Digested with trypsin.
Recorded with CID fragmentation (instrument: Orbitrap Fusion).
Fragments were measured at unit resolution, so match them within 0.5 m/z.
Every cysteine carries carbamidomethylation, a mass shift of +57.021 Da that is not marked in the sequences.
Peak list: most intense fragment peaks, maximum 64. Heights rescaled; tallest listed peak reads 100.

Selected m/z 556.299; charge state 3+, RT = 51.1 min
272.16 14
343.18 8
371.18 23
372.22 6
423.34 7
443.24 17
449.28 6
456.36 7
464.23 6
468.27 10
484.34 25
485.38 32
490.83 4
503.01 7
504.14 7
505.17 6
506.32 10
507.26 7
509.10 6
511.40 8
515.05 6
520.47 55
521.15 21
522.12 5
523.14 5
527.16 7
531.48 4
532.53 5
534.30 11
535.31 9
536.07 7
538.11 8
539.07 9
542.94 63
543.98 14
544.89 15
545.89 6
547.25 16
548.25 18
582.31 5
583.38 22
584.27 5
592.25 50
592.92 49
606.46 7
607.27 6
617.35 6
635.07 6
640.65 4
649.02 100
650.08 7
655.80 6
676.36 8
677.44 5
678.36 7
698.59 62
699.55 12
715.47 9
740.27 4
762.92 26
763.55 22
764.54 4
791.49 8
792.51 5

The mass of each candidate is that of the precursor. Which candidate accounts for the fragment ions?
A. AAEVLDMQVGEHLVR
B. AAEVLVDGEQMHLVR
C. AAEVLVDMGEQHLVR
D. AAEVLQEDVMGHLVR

AAEVLVDGEQMHLVR, choice B. Matched b and y ions by option: 9 for A, 13 for B, 11 for C and 9 for D.

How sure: 99%
Peaks accounted for: 272.16 b3 | 343.18 a4 | 371.18 b4 | 372.22 b4 isotope | 484.34 b5 | 485.38 y8++ | 506.32 y4-H2O | 542.94 y9++ | 583.38 b6 | 584.27 b6 isotope | 592.25 y10++ | 649.02 y11++ | 698.59 y12++ | 762.92 y13++